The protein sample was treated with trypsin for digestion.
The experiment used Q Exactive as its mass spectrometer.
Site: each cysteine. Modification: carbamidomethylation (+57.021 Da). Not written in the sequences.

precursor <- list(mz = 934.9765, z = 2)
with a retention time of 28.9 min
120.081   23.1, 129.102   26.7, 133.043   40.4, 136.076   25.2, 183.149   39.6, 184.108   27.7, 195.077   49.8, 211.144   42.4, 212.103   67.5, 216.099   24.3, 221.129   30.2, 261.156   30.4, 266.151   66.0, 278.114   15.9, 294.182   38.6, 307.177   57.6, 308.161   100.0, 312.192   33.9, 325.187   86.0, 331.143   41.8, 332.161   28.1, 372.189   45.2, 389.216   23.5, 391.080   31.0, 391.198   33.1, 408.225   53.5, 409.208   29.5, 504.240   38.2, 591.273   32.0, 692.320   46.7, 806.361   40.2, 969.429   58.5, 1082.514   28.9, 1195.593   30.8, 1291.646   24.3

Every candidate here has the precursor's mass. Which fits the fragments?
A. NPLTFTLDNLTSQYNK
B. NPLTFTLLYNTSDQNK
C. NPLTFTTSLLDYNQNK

Option B, NPLTFTLLYNTSDQNK.

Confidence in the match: secure, 99%
Peaks accounted for: 120.081 imm F, 129.102 y1-H2O, 136.076 imm Y, 183.149 int. PL-CO, 184.108 a2, 195.077 b2-NH3, 211.144 int. PL, 212.103 b2, 216.099 int. NT, 261.156 y2, 278.114 int. YN, 294.182 int. PLT-H2O, 307.177 b3-H2O, 308.161 b3-NH3, 312.192 int. PLT, 325.187 b3, 372.189 y3-NH3, 389.216 y3, 391.198 int. LYN, 408.225 b4-H2O, 409.208 b4-NH3, 504.240 y4, 591.273 y5, 692.320 y6, 806.361 y7, 969.429 y8, 1082.514 y9, 1195.593 y10